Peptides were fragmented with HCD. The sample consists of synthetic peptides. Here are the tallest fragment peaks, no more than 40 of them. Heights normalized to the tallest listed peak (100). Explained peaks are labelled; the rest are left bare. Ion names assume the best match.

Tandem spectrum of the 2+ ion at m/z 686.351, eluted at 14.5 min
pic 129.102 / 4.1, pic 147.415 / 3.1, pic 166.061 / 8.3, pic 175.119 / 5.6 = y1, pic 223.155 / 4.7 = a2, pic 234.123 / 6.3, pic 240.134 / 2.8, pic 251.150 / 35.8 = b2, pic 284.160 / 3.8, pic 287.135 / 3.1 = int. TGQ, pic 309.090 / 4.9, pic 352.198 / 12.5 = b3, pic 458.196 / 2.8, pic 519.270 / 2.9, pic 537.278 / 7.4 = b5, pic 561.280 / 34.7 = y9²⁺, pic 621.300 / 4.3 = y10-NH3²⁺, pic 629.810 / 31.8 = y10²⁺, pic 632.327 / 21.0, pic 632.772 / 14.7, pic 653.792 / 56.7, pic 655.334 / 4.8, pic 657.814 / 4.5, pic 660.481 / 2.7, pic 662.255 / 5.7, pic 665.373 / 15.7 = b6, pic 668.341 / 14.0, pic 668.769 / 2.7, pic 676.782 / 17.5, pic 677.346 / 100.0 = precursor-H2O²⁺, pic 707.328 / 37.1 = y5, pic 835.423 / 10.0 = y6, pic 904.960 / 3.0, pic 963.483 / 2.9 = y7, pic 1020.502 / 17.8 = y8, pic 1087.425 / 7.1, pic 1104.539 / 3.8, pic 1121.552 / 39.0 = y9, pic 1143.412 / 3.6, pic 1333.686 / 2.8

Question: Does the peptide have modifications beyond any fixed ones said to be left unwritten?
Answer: Yes, modified as follows: carbamidomethylation on C10.

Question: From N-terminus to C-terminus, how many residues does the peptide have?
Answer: 11 residues in total.

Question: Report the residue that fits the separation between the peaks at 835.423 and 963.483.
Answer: The difference is 128.060, which corresponds to glutamine (Q), residue mass 128.059.

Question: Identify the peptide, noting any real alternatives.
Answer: IHTGQKPFQC[Carbamidomethyl]R (99%)

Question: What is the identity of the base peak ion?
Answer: Ion precursor-H2O²⁺ is the peak at m/z 677.346: the whole peptide after loss of water.

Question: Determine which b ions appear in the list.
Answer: b2, b3, b5 and b6.

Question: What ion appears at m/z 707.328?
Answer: For m/z 707.328, the assignment is y5: the last 5 residues (PFQCR), charge 1+.